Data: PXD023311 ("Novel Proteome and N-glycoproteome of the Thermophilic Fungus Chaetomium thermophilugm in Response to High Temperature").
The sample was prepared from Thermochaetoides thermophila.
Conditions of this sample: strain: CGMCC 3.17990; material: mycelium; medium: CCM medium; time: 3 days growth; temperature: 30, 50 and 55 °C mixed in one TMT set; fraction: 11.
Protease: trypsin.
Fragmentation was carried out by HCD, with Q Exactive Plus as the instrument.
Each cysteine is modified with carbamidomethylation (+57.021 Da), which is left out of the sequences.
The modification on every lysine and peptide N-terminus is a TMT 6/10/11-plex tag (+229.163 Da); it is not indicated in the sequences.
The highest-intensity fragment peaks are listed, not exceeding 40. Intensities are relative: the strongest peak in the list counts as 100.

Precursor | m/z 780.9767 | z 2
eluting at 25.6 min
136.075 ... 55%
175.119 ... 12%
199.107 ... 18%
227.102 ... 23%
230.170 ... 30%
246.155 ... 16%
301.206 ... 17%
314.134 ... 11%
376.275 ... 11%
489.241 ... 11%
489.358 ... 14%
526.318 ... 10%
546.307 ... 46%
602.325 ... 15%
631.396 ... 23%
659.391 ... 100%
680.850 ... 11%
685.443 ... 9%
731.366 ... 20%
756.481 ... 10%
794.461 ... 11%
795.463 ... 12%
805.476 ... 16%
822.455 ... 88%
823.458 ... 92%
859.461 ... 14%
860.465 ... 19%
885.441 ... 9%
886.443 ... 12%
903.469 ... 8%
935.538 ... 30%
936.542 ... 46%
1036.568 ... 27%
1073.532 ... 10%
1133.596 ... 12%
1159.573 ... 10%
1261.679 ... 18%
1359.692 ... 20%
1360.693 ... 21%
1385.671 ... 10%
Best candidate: ITQLAPNFAK (0.90)
Formula: C67[13C]8H123N15[15N]2O18
Calculated mass: 1559.9441 Da
Mass error: -3.4 ppm
Matched intensity: 8%
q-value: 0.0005
Taxon: Chaetomium thermophilum
Order not shown by the fragments: I1-L4, P6-A9
Peaks accounted for:
tag ion 230.170
y1 376.275
b4 685.443
b5 756.481
y5 805.476
Likely co-fragmented peptide: APQPGMFDLK [z=2] - y2 489.358, b3 526.318, y7 1036.568, b8 1073.532, y9 1261.679